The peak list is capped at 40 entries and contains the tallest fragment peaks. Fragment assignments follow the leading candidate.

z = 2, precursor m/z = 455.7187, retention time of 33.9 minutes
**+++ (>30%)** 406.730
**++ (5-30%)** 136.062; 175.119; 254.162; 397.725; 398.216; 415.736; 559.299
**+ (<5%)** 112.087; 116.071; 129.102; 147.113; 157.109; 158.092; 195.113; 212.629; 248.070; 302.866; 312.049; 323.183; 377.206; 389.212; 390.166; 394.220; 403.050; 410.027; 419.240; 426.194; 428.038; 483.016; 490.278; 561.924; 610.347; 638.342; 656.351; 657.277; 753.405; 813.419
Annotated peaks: 175.119 y1+ +R | 419.240 y3+ +PF | 490.278 y4+ +A | 657.277 y5+ +S[Phospho] | 254.162 b2+ +RP | 157.109 y1-H2O+ | 158.092 y1-NH3+ | 559.299 y5-H3PO4+ | 656.351 y6-H3PO4+ | 323.183 b3-H3PO4+ | 394.220 b4-H3PO4+ | 638.342 b6-H3PO4+ | 406.730 p-H3PO4++ | 112.087 imm(R-NH3)
Potential peptides:
  RPS[Phospho]APFR - secure
Mass error: +0.7 ppm
Share of listed intensity explained: 64%
Backbone bonds with an ion: 4 of 6
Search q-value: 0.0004
Organism: Homo sapiens

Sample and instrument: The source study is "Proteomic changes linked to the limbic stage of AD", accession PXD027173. Organism(s): Homo sapiens. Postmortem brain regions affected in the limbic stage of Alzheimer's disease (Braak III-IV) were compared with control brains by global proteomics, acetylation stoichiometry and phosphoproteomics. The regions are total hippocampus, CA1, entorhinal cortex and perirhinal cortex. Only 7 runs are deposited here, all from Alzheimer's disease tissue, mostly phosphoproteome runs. The digestion used trypsin. MS instrument: Q Exactive HF | fragmentation: HCD.